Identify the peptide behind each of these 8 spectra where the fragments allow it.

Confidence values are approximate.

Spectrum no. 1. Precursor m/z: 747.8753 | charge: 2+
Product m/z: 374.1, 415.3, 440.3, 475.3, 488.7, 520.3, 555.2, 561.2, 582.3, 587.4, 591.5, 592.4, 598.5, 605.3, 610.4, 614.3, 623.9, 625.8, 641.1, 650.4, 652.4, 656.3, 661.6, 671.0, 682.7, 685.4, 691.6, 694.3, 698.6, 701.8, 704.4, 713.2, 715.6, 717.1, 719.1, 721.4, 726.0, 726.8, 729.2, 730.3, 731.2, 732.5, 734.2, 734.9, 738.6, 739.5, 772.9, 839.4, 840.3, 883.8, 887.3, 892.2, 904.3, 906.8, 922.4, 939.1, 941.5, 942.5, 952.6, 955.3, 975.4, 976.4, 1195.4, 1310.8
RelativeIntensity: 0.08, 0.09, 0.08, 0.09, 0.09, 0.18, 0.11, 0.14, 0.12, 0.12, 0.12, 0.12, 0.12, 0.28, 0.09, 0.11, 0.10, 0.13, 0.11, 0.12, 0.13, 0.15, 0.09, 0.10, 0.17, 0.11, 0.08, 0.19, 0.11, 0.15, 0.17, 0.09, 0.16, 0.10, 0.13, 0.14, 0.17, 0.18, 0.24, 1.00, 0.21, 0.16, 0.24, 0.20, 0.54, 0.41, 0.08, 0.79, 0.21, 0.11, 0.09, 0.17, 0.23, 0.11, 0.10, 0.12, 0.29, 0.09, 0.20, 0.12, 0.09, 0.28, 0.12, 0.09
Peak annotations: {"520.3": "y5", "591.5": "y6 +A", "839.4": "y8 +TF", "952.6": "y9 +I", "1195.4": "y11 +DQ", "598.5": "y11²⁺", "415.3": "b4", "656.3": "b6 +QI", "904.3": "b8 +TF", "975.4": "b9 +A", "887.3": "b8-NH3", "840.3": "y8+i"}
Best hit: LADDQITFANSATK
Posterior probability: 0.99
Mass error: -0.1 ppm

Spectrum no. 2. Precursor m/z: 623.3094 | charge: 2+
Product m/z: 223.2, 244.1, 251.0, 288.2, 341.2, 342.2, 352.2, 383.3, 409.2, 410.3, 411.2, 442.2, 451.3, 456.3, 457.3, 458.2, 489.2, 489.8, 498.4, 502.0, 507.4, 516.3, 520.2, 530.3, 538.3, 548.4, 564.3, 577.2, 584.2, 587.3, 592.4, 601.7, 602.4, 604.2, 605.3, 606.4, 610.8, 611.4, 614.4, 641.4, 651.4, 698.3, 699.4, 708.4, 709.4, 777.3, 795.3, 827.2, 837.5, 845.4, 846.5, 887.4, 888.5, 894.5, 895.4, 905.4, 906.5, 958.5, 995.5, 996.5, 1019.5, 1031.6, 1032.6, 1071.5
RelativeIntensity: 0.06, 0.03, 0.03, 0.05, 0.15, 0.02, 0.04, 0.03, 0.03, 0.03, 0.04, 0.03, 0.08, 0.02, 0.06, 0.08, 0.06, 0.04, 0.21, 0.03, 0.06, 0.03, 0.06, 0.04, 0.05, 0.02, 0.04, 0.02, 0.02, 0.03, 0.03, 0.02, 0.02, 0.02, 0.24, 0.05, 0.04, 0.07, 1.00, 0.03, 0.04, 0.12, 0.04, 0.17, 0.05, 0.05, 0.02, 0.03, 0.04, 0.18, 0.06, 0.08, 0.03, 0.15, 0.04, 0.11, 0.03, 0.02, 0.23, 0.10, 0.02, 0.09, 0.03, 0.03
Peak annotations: {"288.2": "y2 +IR", "451.3": "y3 +Y", "564.3": "y4 +L", "651.4": "y5 +S", "708.4": "y6 +G", "837.5": "y7 +E", "894.5": "y8 +G", "995.5": "y9 +T", "498.4": "y9²⁺", "251.0": "b2 +SY", "352.2": "b3 +T", "409.2": "b4 +G", "538.3": "b5 +E", "795.3": "b8 +GSL", "958.5": "b9 +Y", "1071.5": "b10 +I", "520.2": "b5-H2O", "577.2": "b6-H2O", "777.3": "b8-H2O", "614.4": "precursor-H2O²⁺", "709.4": "y6+i", "895.4": "y8+i", "996.5": "y9+i"}
Best hit: SYTGEGSLYIR
Posterior probability: 0.99
Mass error: +0.4 ppm

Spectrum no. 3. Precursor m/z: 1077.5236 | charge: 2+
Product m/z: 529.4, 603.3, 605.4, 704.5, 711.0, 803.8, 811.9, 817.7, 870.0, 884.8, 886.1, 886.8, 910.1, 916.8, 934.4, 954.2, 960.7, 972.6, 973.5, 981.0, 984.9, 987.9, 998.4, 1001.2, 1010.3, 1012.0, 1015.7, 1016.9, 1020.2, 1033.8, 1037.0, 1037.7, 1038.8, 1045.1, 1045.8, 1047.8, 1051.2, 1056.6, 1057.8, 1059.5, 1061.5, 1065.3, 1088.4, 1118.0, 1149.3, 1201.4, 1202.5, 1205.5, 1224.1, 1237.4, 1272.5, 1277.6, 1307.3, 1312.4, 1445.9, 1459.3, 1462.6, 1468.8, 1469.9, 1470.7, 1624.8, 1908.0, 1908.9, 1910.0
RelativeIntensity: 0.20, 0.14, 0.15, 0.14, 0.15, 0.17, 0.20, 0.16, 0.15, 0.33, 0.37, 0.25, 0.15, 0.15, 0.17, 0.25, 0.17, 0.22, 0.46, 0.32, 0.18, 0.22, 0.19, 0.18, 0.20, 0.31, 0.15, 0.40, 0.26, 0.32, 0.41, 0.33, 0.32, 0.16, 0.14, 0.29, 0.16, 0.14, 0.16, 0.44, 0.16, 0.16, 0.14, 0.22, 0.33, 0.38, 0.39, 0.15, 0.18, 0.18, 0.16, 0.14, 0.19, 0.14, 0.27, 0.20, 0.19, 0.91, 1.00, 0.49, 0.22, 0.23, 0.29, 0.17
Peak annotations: -
Best hit: no confident match

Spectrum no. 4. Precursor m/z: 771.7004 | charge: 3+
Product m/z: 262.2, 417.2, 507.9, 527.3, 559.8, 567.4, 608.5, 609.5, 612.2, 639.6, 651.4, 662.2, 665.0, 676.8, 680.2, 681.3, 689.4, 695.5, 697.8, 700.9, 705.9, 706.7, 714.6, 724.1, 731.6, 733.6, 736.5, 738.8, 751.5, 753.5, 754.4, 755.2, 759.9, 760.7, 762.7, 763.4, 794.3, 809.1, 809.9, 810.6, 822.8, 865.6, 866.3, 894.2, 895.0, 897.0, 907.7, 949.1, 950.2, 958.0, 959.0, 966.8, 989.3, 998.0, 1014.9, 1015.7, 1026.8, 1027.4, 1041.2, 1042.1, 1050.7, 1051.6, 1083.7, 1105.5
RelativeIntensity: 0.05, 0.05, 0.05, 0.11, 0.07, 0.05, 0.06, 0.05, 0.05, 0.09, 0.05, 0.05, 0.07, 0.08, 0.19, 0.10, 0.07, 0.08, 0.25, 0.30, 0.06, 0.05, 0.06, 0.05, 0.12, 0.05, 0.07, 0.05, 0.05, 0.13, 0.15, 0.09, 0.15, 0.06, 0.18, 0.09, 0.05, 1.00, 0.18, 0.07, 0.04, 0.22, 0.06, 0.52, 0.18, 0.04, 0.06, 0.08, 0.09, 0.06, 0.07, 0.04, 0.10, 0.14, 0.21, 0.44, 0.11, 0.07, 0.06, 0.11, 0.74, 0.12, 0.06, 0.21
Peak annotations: {"262.2": "y2 +SR", "809.1": "y15²⁺", "865.6": "y16²⁺ +L", "894.2": "y17²⁺ +G", "958.0": "y18²⁺ +Q", "1014.9": "y19²⁺ +N", "1050.7": "y20²⁺ +A", "527.3": "b5", "794.3": "b8 +GLP", "1026.8": "b20²⁺", "417.2": "y4-NH3", "763.4": "y7-H2O", "680.2": "b7-NH3", "700.9": "y20³⁺ or y13-H2O²⁺", "681.3": "b7-NH3+i"}
Best hit: NVANQGLPTQN[+0.9840]GVTHFEAGDSR
Posterior probability: 0.80
Could also be: NVANQGLPTQ[+0.9840]NGVTHFEAGDSR (prob. 0.10)
Same sequence; the site is what is uncertain.
Protein's organism: Ceratopteris richardii

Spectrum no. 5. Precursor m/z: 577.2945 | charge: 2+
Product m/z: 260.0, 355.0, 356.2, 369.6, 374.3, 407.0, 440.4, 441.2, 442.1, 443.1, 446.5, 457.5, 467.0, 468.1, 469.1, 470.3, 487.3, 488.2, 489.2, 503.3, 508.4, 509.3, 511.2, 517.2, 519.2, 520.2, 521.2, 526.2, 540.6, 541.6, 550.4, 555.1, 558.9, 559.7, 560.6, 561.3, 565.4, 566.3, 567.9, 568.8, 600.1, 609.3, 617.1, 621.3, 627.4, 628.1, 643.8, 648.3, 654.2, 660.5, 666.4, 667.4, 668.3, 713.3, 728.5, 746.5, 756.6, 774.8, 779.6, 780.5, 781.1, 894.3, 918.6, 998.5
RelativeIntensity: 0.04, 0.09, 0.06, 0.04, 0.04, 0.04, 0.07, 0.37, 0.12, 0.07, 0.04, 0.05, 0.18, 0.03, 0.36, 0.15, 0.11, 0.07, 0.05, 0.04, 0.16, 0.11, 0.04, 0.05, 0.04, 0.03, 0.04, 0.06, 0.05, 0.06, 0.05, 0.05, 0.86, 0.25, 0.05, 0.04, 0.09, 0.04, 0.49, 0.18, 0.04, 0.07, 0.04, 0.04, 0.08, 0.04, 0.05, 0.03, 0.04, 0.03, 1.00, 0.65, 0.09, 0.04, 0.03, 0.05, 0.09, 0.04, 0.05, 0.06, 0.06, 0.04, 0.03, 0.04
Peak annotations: {"508.4": "y4", "609.3": "y5 +T", "666.4": "y6 +G", "374.3": "b3 +EED", "487.3": "b4 +I", "648.3": "y6-H2O", "469.1": "b4-H2O", "526.2": "b5-H2O", "627.4": "b6-H2O", "567.9": "precursor-H2O²⁺", "470.3": "b4-H2O+i"}
Best hit: EEDIGTFTIK with an M+1 precursor
Posterior probability: 0.99
Protein's organism: Ceratopteris richardii

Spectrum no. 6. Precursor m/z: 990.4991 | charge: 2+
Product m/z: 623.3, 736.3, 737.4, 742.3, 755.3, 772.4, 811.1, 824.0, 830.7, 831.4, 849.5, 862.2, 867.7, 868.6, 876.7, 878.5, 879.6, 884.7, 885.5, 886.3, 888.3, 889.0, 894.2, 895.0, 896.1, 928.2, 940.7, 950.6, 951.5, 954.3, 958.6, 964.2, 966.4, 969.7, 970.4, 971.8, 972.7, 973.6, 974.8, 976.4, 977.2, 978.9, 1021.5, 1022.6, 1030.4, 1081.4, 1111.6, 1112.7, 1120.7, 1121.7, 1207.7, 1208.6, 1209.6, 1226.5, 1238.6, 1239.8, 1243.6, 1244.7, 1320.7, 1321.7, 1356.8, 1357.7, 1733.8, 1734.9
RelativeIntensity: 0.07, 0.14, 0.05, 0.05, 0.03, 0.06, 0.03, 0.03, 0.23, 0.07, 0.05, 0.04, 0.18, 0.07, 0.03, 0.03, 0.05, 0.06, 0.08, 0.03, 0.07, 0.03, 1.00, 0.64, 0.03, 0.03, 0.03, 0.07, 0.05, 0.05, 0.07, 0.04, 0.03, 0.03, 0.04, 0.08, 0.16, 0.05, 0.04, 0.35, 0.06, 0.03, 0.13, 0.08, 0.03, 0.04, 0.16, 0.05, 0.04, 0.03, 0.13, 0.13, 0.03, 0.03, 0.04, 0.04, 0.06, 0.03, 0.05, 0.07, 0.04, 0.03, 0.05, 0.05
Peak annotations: {"1120.7": "y10", "1207.7": "y11 +S", "1320.7": "y12 +L", "772.4": "b6", "972.7": "b8 +SL", "894.2": "b16-H2O²⁺", "831.4": "a7", "973.6": "b8+i", "1121.7": "y10+i"}
Best hit: LEMERLSLTNDTDKASR with an M+1 precursor
Posterior probability: 0.55
Could also be: another sequence or form (prob. 0.45)

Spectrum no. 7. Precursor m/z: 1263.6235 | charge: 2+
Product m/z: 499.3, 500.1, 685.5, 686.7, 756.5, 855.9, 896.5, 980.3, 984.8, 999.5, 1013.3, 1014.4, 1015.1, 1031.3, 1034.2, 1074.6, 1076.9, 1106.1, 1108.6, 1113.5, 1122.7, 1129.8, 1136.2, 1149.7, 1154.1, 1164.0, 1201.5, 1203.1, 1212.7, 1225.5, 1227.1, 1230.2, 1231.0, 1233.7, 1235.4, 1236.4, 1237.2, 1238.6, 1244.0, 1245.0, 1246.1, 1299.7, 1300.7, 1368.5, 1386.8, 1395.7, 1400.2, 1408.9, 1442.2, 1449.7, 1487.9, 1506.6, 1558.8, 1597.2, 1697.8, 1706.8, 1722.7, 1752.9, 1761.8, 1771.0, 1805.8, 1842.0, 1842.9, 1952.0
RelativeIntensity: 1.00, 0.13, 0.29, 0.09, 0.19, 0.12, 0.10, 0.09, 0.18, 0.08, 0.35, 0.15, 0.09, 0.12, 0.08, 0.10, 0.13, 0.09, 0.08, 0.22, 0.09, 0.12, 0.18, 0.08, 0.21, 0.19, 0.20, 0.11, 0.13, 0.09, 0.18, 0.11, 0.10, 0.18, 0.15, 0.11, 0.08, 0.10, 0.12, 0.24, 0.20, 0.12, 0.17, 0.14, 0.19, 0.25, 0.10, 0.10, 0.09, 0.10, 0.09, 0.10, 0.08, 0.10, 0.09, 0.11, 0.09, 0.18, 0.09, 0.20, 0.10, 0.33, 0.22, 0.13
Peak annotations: {"499.3": "y5", "685.5": "y7 +SV", "756.5": "y8 +A", "984.8": "y10 +EV", "1113.5": "y11 +E", "1212.7": "y12 +V", "1299.7": "y13 +S", "1386.8": "y14 +S", "1487.9": "y15 +T", "1558.8": "y16 +A", "1771.0": "b16", "1842.0": "b17 +A", "1122.7": "b10-H2O", "1395.7": "b13-H2O", "1752.9": "b16-H2O", "1842.9": "b17+i"}
Best hit: TIM[+15.9949]TLSSW[+31.9898]ATSSVEEVASVGPGIR
Posterior probability: 0.35
Could also be: another sequence or form (prob. 0.65)

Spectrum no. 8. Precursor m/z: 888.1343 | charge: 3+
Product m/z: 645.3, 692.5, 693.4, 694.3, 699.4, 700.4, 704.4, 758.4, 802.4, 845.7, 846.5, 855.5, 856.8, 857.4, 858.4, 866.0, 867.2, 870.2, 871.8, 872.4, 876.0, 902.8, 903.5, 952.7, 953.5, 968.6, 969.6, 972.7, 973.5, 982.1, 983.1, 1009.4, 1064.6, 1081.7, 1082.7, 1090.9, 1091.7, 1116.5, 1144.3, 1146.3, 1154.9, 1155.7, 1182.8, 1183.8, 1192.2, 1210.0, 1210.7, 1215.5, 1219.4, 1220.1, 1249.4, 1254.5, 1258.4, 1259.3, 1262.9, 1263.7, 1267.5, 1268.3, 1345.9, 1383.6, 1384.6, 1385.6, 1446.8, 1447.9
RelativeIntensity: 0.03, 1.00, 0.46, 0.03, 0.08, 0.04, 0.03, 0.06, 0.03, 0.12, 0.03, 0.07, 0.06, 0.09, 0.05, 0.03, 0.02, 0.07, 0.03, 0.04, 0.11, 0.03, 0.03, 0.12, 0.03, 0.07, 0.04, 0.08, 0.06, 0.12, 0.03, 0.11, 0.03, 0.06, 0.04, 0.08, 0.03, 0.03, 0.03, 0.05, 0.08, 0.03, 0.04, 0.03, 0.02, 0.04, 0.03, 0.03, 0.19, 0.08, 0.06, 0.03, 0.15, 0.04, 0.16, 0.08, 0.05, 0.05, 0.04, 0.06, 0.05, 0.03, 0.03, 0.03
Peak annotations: {"699.4": "y7", "855.5": "y8 +R", "968.6": "y9 +I", "1081.7": "y10 +L", "1182.8": "y11 +T", "1345.9": "y12 +Y", "1446.8": "y13 +T", "845.7": "y16²⁺ +SGV", "952.7": "y18²⁺ +VD", "1009.4": "y19²⁺ +L", "1154.9": "y21²⁺ +QY", "1219.4": "y22²⁺ +E", "1262.9": "y23²⁺ +S", "645.3": "b5", "758.4": "b6 +L", "857.4": "b7 +V", "1116.5": "b10 +DSG", "1215.5": "b11 +V", "982.1": "b17²⁺", "1144.3": "b21²⁺", "1258.4": "b23²⁺ +LD", "1064.6": "y10-NH3", "700.4": "y7+i", "858.4": "b7+i", "969.6": "y9+i", "1082.7": "y10+i", "1183.8": "y11+i", "1447.9": "y13+i"}
Best hit: HSEQYLVDSGVTYTLIRPGGLLDK with an M+1 precursor
Posterior probability: 0.99
Protein's organism: Ceratopteris richardii

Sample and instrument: The sample was taken from Ceratopteris richardii. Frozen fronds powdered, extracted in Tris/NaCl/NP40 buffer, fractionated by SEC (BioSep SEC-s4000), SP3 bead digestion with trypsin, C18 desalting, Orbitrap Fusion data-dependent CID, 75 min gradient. Digestion enzyme: trypsin. Note that the instrument was Orbitrap Fusion. The fragment scans are low resolution (about ±0.5 m/z).